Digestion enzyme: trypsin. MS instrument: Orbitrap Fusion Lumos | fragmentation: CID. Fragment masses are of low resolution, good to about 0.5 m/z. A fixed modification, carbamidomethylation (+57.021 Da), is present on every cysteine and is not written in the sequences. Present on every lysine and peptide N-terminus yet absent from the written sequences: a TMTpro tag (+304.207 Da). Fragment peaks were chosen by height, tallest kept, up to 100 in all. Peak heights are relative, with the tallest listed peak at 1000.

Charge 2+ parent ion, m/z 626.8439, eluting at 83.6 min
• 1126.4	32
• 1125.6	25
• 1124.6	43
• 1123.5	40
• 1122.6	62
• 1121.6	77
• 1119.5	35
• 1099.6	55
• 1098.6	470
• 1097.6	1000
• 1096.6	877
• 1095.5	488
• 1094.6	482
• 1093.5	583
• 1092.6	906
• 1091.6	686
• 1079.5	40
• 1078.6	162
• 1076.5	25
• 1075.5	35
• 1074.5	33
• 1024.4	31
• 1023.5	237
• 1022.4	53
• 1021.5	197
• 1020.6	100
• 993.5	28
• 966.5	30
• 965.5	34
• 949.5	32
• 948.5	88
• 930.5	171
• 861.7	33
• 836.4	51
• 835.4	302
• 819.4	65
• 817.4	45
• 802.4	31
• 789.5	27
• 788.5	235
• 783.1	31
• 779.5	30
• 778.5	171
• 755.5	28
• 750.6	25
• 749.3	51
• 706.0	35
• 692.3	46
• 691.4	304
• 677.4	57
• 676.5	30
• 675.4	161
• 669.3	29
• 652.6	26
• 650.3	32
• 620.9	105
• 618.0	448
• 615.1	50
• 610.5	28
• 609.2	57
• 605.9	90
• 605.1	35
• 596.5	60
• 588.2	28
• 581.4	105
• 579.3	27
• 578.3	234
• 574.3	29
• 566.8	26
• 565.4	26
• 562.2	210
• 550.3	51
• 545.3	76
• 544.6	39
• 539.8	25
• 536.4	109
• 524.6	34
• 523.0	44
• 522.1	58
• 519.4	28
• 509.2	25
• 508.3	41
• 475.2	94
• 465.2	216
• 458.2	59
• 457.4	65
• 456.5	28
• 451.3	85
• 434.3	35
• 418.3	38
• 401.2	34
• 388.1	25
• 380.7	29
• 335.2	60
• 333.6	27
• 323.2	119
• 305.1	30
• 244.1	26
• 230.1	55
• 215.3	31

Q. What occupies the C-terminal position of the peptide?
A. R, arginine.

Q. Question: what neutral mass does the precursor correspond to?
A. Using (m/z − 1.00728) × 2, the mass is 1251.673 Da.

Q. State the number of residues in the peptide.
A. Its length is 8 residues.

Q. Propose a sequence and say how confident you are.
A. CIISGWGR (near certain, 99%)

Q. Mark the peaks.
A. y3-NH3 (401.2), b1 (465.2), y4 (475.2), a2 (550.3), y5 (562.2), b2 (578.3), b2+i (579.3), parent-H2O²⁺ (618.0), y6 (675.4), y6+i (676.5), b3 (691.4), b3+i (692.3), b4 (778.5), b4+i (779.5), y7 (788.5), y7+i (789.5), b5-H2O (817.4), b5 (835.4), b5+i (836.4), b6 (1021.5), b6+i (1022.4), b7 (1078.6), b7+i (1079.5)

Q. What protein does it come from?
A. Complement factor I (Cfi, Q9WUW3), residues 488 to 495.

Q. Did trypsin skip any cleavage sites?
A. Zero.